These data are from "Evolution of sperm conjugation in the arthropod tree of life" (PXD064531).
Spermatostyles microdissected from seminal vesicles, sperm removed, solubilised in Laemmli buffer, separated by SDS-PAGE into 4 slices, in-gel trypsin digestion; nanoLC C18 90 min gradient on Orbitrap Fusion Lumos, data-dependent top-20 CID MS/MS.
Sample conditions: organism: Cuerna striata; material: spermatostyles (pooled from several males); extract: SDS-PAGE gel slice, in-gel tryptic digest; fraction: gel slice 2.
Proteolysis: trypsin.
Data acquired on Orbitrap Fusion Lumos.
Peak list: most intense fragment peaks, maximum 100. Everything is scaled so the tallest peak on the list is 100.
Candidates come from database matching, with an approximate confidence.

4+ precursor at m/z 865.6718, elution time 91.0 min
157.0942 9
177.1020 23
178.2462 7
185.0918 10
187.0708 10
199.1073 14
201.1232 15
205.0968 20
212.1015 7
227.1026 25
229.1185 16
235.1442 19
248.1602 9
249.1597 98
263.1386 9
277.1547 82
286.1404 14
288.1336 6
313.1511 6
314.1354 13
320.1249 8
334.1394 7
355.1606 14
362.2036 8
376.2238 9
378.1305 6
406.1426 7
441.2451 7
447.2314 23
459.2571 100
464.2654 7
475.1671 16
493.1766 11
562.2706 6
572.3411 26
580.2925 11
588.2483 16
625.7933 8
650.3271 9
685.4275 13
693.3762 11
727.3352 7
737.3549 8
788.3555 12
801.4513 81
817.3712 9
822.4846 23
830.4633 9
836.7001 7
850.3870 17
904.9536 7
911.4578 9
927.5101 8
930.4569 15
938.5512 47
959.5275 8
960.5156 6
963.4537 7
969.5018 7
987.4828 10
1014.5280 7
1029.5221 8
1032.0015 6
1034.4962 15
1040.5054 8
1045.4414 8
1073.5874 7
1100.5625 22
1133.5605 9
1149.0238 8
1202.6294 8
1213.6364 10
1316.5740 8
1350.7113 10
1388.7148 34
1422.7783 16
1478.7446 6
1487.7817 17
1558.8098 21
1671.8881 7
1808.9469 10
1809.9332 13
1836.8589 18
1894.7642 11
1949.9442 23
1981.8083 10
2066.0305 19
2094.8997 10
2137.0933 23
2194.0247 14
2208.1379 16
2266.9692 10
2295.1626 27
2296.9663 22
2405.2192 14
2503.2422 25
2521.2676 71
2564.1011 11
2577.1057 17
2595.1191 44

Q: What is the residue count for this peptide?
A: 31 residues.

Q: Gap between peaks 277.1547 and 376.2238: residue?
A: Between the peaks lies a gap of 99.0691, matching valine (V), for which the residue mass is 99.0684.

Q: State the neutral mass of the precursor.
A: The m/z less the proton mass (1.00728), all multiplied by 4, is 3458.658 Da.

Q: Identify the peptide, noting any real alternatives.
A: IYVEGFDDPESAAEGAHLAVWENHHLLPNTK
Conf.: 0.99

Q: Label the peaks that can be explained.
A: 177.1020 -> internal-GF-CO | 187.0708 -> internal-EG | 199.1073 -> internal-PE-CO | 201.1232 -> internal-VE-CO | 205.0968 -> internal-GF | 212.1015 -> internal-PN | 227.1026 -> internal-PE | 229.1185 -> internal-VE | 235.1442 -> internal-YV-CO | 248.1602 -> y2 | 249.1597 -> a2 | 263.1386 -> internal-YV | 277.1547 -> b2 | 286.1404 -> internal-VEG | 313.1511 -> internal-PNT | 314.1354 -> internal-PES | 320.1249 -> internal-GFD | 334.1394 -> internal-EGF | 362.2036 -> y3 | 376.2238 -> b3 | 378.1305 -> internal-FDD | 441.2451 -> y4-H2O | 459.2571 -> y4 | 572.3411 -> y5 | 685.4275 -> y6 | 822.4846 -> y7 | 963.4537 -> b26+++ | 1073.5874 -> y9 | 1202.6294 -> y10 | 1388.7148 -> y11 | 1487.7817 -> y12 | 1558.8098 -> y13 | 1671.8881 -> y14 | 1808.9469 -> y15 | 2137.0933 -> y19 | 2208.1379 -> y20 | 2295.1626 -> y21 | 2503.2422 -> y23-H2O | 2521.2676 -> y23

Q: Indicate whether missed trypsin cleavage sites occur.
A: No.